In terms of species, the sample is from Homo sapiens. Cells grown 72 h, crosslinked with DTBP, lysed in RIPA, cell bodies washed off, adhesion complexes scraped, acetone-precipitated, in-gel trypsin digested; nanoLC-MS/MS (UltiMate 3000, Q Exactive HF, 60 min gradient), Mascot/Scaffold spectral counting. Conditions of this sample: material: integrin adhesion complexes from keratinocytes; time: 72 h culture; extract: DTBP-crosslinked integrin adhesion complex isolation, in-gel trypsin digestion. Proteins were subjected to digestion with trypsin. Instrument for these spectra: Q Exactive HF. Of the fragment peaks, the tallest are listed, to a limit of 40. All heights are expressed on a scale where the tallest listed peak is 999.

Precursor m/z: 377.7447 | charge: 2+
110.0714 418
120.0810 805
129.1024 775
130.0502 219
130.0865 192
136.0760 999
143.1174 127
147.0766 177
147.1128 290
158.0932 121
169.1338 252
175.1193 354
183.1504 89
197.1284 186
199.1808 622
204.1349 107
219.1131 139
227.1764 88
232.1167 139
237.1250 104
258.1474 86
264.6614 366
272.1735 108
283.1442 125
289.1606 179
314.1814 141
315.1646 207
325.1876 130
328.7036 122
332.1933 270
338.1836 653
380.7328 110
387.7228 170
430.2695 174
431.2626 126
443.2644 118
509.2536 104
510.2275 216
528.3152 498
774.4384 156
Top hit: LLPVQGK
Chance of being right: 99%
Other candidates: none
PTMs: none; Elemental formula: C35H63N9O9; Calculated monoisotopic mass: 753.4749 Da; Precursor error: -0.0 ppm; Explained intensity: 37%; Organism: Homo sapiens; Measured neutral mass: 753.475 Da; Order not shown by the fragments: none
Matched peaks: 129.1024 = y1-H2O, 199.1808 = a2, 528.3152 = y5, 264.6614 = y5^2, 147.1128 = y1, 332.1933 = y3, 315.1646 = y3-NH3, 130.0865 = y1-NH3, 314.1814 = y3-H2O, 325.1876 = internal PVQ, 431.2626 = y4, 204.1349 = y2, 227.1764 = b2